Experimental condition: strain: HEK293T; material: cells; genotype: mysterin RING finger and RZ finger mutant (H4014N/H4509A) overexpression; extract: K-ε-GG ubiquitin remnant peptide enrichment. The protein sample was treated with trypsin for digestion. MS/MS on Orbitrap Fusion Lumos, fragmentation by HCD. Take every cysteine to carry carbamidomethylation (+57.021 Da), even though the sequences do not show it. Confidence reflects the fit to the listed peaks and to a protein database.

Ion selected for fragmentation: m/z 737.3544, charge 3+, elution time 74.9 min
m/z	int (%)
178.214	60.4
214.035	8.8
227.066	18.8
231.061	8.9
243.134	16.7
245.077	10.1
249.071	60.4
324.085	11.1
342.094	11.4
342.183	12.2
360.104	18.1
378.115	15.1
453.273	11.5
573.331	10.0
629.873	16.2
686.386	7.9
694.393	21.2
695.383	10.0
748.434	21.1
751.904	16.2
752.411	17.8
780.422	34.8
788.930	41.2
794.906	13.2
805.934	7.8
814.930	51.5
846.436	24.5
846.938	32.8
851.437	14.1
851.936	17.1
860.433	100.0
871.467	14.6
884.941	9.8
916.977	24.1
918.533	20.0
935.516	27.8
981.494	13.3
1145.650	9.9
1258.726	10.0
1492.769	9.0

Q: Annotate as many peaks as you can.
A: 249.07 [y2 +DD] | 378.12 [y3 +E] | 342.18 [b3 +MPL] | 935.52 [b7] | 1145.65 [b9 +PL] | 573.33 [b9 2+] | 1258.73 [b10 +L] | 629.87 [b10 2+] | 694.39 [b11 2+ +E] | 751.90 [b12 2+ +D] | 780.42 [b13 2+ +G] | 860.43 [b14 2+ +C] | 916.98 [b15 2+ +I] | 981.49 [b16 2+ +E] | 231.06 [y2-H2O] | 360.10 [y3-H2O] | 851.44 [b14-H2O 2+] | 227.07 [int. ED-H2O] | 243.13 [int. LE] | 245.08 [int. ED] | 453.27 [int. PLLE] | 752.41 [b12 2+ M+1] | 851.94 [b14-H2O 2+ M+1]

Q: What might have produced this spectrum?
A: MPLK[+114.0429]TLHPLLEDGCIEDD - very high, 99%

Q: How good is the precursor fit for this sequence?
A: The calculated value is m/z 737.3538, and the resulting error is +0.8 ppm.

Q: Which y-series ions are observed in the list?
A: y2 and y3.

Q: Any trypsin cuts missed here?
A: The peptide contains none.